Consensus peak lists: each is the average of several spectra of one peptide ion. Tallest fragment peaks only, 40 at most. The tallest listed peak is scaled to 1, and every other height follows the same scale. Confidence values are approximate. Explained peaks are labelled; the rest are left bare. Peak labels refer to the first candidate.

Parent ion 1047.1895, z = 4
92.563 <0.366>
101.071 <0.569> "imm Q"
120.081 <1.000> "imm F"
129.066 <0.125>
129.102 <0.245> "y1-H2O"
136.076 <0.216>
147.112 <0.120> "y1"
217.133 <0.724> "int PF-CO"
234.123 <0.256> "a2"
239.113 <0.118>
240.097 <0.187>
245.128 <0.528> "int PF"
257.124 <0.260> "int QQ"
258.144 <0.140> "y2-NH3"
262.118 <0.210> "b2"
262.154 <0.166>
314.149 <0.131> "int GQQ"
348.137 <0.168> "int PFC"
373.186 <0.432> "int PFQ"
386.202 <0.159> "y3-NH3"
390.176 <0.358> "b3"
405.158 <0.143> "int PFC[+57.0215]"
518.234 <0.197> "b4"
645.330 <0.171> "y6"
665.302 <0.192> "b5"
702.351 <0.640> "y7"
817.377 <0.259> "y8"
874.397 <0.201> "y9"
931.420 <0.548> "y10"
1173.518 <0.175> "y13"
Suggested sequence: NFQQFFGDDSPFC[+57.0215]QEGSPFQSSPFCQGGQGGN[+0.9840]GGGQQQK
Confidence: 90%
Mods: carbamidomethylation on C13 and deamidation on N32
Molecular formula: C179H249N51O63S2
Calculated monoisotopic mass: 4184.7290 Da
Share of listed intensity explained: 87%
Bonds covered: 11 of 38
Protein match: Periplasmic serine endoprotease DegP (degP, P0C0V0)
Location: 71-109
Species: Escherichia coli
Residues the ladder does not order: N1-F2, F6-Q26, G27-Q29, G34-Q38

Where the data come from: The specimen is from Escherichia coli. Fragmentation type: HCD.